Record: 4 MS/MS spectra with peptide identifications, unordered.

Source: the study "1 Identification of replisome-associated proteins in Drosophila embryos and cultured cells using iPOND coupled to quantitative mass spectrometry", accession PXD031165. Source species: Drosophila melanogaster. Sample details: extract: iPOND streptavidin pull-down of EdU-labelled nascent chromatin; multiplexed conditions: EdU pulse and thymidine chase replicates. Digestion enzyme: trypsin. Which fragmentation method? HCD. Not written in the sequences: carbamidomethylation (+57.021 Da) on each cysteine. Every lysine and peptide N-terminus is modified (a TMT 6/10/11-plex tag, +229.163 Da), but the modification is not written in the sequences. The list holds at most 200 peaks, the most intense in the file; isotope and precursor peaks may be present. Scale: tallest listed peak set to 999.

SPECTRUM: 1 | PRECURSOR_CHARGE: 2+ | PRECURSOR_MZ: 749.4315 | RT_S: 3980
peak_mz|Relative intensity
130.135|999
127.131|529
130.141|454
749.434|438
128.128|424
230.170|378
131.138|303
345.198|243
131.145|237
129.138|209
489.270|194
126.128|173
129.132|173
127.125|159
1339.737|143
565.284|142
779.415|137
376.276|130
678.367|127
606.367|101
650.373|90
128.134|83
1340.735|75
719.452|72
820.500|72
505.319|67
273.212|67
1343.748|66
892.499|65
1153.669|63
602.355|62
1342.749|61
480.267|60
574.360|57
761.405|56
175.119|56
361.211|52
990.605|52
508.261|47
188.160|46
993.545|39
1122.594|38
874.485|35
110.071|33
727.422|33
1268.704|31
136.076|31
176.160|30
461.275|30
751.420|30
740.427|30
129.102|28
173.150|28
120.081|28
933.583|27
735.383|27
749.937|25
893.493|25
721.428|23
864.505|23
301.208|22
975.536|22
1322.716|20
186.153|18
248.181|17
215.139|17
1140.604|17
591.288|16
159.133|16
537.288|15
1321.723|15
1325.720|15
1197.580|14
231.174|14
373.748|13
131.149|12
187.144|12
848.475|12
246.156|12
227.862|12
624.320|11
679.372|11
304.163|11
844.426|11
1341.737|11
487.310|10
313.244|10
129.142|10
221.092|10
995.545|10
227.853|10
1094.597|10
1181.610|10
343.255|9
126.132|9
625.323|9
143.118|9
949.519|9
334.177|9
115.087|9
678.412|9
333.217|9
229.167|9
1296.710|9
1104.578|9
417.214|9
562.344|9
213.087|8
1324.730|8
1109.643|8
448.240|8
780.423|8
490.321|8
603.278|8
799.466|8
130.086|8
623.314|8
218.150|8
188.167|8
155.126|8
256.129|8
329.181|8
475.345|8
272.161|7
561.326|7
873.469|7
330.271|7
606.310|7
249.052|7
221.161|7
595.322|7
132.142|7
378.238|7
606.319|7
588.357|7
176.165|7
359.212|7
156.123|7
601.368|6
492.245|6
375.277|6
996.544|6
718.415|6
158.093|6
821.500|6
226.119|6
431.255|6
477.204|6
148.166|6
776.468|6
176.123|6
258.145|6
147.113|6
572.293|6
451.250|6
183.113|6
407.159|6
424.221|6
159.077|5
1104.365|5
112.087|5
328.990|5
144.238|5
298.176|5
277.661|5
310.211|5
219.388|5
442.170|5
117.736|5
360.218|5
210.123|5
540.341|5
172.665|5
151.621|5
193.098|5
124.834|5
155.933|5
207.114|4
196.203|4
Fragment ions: y1 +K at 376.276, y2 +E at 505.319, y3 +T at 606.367, y4 +L at 719.452, y5 +T at 820.500, y6 +L at 933.583, y7 +G at 990.605, y8 +Y at 1153.669, b1 +D at 345.198, b2 +Y at 508.261, b3 +G at 565.284, b4 +L at 678.367, b5 +T at 779.415, b6 +L at 892.499, b7 +T at 993.545, b8 +E at 1122.594, y2-H2O at 487.310, y3-H2O at 588.357, b5-H2O at 761.405, b6-H2O at 874.485, b7-H2O at 975.536, b8-H2O at 1104.578, a2 at 480.267, a3 at 537.288, a4 at 650.373, a5 at 751.420, a6 at 864.505, a8 at 1094.597, p-H2O++ at 740.427, p++ at 749.434, internal LT-CO at 187.144, internal YG-CO at 193.098, internal LT at 215.139, internal YG at 221.092, internal GLT at 272.161, internal YGL at 334.177, imm. Y at 136.076, tag ion at 230.170, reporter at 126.128, reporter at 126.132, reporter at 127.125, reporter at 127.131, reporter at 128.128, reporter at 128.134, reporter at 129.132, reporter at 129.138, reporter at 129.142, reporter at 130.135, reporter at 130.141, reporter at 131.138, reporter at 131.145, reporter at 131.149, reporter 13C at 132.142, tag ion 13C at 231.174, b4 13C at 679.372, p++ 13C at 749.937, b5 13C at 780.423, y5 13C at 821.500
Proposed sequence: DYGLTLTEK
Certainty: 99%
Theoretical neutral mass: 1496.8492 Da; Taxon: Drosophila melanogaster; Residues whose order the peaks leave open: none

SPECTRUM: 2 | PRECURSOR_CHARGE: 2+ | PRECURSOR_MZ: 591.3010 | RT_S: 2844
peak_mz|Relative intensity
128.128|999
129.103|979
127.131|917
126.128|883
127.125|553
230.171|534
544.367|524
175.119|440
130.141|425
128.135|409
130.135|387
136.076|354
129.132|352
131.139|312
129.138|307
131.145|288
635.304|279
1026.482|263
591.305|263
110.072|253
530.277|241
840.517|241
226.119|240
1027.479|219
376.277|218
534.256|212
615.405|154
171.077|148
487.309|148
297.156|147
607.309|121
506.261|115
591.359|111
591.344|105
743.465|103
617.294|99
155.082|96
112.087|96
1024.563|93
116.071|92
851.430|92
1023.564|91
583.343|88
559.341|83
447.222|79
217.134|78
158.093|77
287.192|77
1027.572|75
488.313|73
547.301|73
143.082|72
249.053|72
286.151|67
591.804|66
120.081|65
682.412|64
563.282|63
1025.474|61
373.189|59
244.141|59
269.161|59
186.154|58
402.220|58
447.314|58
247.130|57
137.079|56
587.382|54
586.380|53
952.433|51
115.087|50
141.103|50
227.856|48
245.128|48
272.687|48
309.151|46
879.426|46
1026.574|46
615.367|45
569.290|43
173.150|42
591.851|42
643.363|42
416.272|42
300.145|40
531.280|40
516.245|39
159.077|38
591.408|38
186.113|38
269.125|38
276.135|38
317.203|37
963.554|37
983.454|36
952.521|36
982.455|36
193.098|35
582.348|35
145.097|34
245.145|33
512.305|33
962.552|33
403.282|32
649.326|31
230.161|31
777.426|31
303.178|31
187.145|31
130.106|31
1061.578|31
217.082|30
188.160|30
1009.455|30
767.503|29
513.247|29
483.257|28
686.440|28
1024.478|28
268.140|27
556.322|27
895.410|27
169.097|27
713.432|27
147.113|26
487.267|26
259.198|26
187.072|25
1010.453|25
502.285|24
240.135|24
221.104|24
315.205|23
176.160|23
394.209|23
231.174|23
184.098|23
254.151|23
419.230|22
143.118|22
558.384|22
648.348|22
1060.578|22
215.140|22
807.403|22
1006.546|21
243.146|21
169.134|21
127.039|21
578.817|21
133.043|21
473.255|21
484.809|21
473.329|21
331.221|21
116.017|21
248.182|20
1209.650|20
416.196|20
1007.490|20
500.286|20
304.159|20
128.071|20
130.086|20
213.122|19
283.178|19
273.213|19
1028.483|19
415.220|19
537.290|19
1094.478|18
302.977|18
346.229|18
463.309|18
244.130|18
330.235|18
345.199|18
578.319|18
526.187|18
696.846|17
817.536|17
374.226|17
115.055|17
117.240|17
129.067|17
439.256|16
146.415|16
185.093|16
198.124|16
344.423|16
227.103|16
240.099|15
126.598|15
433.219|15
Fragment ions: y1 +R at 175.119, y2 +Q at 303.178, y4 +PF at 547.301, y5 +T at 648.348, y7 +CS at 895.410, b1 +G at 287.192, b2 +C at 447.222, b3 +S at 534.256, b4 +T at 635.304, b6 +PF at 879.426, b7 +Q at 1007.490, y1-NH3 at 158.093, y2-NH3 at 286.151, y3-NH3 at 433.219, y4-NH3 at 530.277, b3-H2O at 516.245, b4-H2O at 617.294, a1 at 259.198, a2 at 419.230, a3 at 506.261, a4 at 607.309, a6 at 851.430, p++ at 591.305, internal PFQ at 373.189, imm. R-NH3 at 112.087, imm. F at 120.081, imm. C(cam) at 133.043, tag ion at 230.171, reporter at 126.128, reporter at 127.125, reporter at 127.131, reporter at 128.128, reporter at 128.135, reporter at 129.132, reporter at 129.138, reporter at 130.135, reporter at 130.141, reporter at 131.139, reporter at 131.145, tag ion 13C at 231.174, y4-NH3 13C at 531.280
Proposed sequence: GCSTPFQR
Certainty: 99%
Theoretical neutral mass: 1180.5862 Da; Taxon: Drosophila melanogaster; Residues whose order the peaks leave open: P5-F6

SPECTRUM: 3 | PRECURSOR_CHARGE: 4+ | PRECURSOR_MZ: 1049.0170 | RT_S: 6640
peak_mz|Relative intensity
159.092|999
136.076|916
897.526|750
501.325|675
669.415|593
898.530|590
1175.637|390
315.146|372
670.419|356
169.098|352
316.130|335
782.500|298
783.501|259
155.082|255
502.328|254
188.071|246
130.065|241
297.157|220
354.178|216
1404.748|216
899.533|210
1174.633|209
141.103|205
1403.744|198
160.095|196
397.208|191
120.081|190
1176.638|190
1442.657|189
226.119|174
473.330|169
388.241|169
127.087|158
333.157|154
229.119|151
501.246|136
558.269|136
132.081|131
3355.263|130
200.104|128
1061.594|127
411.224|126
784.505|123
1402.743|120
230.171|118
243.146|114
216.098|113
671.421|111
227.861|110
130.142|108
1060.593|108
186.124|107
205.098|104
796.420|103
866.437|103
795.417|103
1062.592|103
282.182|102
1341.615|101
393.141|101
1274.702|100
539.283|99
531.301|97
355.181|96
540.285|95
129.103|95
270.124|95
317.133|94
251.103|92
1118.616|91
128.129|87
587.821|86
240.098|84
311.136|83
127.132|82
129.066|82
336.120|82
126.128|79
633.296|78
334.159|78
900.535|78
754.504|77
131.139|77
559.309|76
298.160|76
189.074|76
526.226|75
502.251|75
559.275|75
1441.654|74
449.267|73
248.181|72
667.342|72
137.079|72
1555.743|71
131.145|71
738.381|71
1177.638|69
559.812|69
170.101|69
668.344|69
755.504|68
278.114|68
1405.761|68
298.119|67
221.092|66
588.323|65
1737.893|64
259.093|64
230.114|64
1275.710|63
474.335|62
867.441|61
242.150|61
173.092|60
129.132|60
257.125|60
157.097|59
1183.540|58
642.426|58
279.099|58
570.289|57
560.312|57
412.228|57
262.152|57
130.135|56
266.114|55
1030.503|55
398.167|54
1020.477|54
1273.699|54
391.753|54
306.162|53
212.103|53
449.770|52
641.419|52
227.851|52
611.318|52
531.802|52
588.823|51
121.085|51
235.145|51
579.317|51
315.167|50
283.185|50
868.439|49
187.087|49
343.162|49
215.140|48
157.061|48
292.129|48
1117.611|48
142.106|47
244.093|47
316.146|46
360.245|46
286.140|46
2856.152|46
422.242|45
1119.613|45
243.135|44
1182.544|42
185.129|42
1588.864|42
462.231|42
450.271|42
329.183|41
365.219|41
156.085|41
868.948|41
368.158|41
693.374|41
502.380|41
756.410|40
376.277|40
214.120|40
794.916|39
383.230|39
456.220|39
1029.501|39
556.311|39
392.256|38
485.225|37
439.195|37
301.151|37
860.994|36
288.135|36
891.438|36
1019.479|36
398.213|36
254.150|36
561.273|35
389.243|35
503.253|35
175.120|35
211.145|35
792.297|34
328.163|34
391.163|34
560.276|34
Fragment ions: y1 +W at 205.098, y2 +Q at 333.157, y4 +PA at 501.246, y5 +G at 558.269, b2 +GT at 388.241, b3 +L at 501.325, b5 +PA at 669.415, b6 +I at 782.500, b7 +D at 897.526, b8 +Y at 1060.593, b9 +G at 1117.611, b10 +G at 1174.633, b11 +V at 1273.699, b12 +E at 1402.743, y1-H2O at 187.087, y2-H2O at 315.146, y2-NH3 at 316.130, a2 at 360.245, a3 at 473.330, a5 at 641.419, a6 at 754.504, internal GP-CO at 127.087, internal GV-CO at 129.103, internal PA-CO at 141.103, internal GP at 155.082, internal GV at 157.097, internal PA at 169.098, internal AI at 185.129, internal QA at 200.104, internal LP at 211.145, internal GGV at 214.120, internal TL at 215.140, internal SQ at 216.098, internal YG at 221.092, internal GPA at 226.119, internal ID at 229.119, internal QL at 242.150, internal LE at 243.135, internal DY-CO at 251.103, internal QQ at 257.125, internal EE at 259.093, internal YGG at 278.114, internal DY at 279.099, internal LPA at 282.182, internal GVE at 286.140, internal QY at 292.129, internal PAQ at 297.157, internal QQA at 328.163, internal SQL at 329.183, internal DYG at 336.120, internal GGVE at 343.162, internal GPAQ at 354.178, internal TLPA at 383.230, internal DYGG at 393.141, internal PAID at 397.208, internal PALE at 411.224, internal QQAQ at 456.220, internal PALEQ at 539.283, internal PAIDY at 560.276, internal PALEQQ at 667.342, imm. F at 120.081, imm. Y at 136.076, imm. W at 159.092, tag ion at 230.171, reporter at 126.128, reporter at 127.132, reporter at 128.129, reporter at 129.132, reporter at 130.135, reporter at 130.142, reporter at 131.139, reporter at 131.145, imm. F 13C at 121.085, imm. Y 13C at 137.079, internal PA-CO 13C at 142.106, internal GP 13C at 156.085, imm. W 13C at 160.095, internal PA 13C at 170.101, internal PAQ 13C at 298.160, y2-H2O 13C at 316.146, y2-NH3 13C at 317.133, y2 13C at 334.159, internal GPAQ 13C at 355.181, b2 13C at 389.243, internal PAID 13C at 398.213, internal PALE 13C at 412.228, a3 13C at 474.335, y4 13C at 502.251, b3 13C at 502.328, y4 13C2 at 503.253, y5 13C at 559.275, b5 13C at 670.419, b5 13C2 at 671.421, a6 13C at 755.504, b6 13C at 783.501, b6 13C2 at 784.505, b7 13C at 898.530, b7 13C2 at 899.533, b7 13C3 at 900.535, b8 13C at 1061.594, b8 13C2 at 1062.592, b12 13C at 1403.744, b12 13C2 at 1404.748, b12 13C3 at 1405.761
Proposed sequence: GTLPAIDYGGVEWFPALEQQAQYVEEWSQLGPAQW
Certainty: 90%
Theoretical neutral mass: 4192.0421 Da; Residues whose order the peaks leave open: G1-T2, P4-A5, W13-L30, P32-A33

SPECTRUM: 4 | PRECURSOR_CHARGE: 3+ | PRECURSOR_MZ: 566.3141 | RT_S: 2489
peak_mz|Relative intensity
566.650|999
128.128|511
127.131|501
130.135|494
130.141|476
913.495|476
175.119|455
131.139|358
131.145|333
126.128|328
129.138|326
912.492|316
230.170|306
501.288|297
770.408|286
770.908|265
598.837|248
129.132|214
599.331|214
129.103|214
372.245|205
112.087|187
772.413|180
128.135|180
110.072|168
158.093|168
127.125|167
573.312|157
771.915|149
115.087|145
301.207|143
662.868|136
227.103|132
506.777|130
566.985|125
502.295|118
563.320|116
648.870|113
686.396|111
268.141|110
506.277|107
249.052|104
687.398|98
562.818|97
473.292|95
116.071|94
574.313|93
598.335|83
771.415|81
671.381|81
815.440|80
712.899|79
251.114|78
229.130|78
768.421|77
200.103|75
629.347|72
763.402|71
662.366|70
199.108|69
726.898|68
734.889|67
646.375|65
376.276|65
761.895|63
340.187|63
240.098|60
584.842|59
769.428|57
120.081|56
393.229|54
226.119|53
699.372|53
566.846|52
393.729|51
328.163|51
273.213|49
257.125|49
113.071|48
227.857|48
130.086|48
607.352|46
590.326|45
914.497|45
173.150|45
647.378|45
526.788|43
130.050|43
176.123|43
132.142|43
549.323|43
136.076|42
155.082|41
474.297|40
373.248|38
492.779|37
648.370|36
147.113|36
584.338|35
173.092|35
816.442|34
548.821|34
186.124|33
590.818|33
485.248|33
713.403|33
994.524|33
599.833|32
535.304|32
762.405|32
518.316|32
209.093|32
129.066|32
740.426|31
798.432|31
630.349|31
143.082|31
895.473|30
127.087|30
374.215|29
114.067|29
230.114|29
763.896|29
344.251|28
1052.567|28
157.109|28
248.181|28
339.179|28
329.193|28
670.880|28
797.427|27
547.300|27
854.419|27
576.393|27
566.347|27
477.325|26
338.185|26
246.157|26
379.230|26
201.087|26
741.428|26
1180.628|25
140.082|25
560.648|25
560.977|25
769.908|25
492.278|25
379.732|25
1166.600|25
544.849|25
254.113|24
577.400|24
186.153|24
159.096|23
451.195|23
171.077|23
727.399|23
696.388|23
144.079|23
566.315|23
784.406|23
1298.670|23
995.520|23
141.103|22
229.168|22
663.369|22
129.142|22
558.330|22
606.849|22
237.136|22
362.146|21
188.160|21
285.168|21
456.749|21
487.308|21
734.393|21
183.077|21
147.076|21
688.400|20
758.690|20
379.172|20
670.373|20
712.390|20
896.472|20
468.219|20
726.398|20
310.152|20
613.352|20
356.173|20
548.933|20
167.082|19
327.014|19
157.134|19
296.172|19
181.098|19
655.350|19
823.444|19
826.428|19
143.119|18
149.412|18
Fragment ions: y1 +R at 175.119, y2 +A at 246.157, y3 +Q at 374.215, y5 +AQ at 573.312, y6 +I at 686.396, y7 +E at 815.440, y8 +P at 912.492, y8++ at 456.749, b1 +A at 301.207, b2 +A at 372.245, b3 +E at 501.288, b4 +Q at 629.347, b5++ +R at 393.229, b7++ +PE at 506.277, b8++ +I at 562.818, b9++ +A at 598.335, b10++ +Q at 662.366, b11++ +Q at 726.398, y1-H2O at 157.109, y1-NH3 at 158.093, y2-NH3 at 229.130, y4-NH3 at 485.248, y7-H2O at 797.427, y8-NH3 at 895.473, b5-NH3 at 768.421, b7-NH3 at 994.524, a1 at 273.213, a2 at 344.251, a3 at 473.292, p+++ at 566.315, internal AQQ at 328.163, internal PEI at 340.187, imm. R-NH3 at 112.087, tag ion at 230.170, reporter at 126.128, reporter at 127.125, reporter at 127.131, reporter at 128.128, reporter at 128.135, reporter at 129.132, reporter at 129.138, reporter at 129.142, reporter at 130.135, reporter at 130.141, reporter at 131.139, reporter at 131.145, reporter 13C at 132.142, y1-NH3 13C at 159.096, y1 13C at 176.123, b2 13C at 373.248, b5++ 13C at 393.729, a3 13C at 474.297, b3 13C at 502.295, b7++ 13C at 506.777, b8++ 13C at 563.320, y5 13C at 574.313, b4 13C at 630.349, y6 13C at 687.398, y6 13C2 at 688.400, b5-NH3 13C at 769.428, y7 13C at 816.442, y8-NH3 13C at 896.472, b7-NH3 13C at 995.520
Proposed sequence: AAEQRPEIAQQAR
Certainty: 99%
Theoretical neutral mass: 1695.9219 Da; Taxon: Drosophila melanogaster; Residues whose order the peaks leave open: none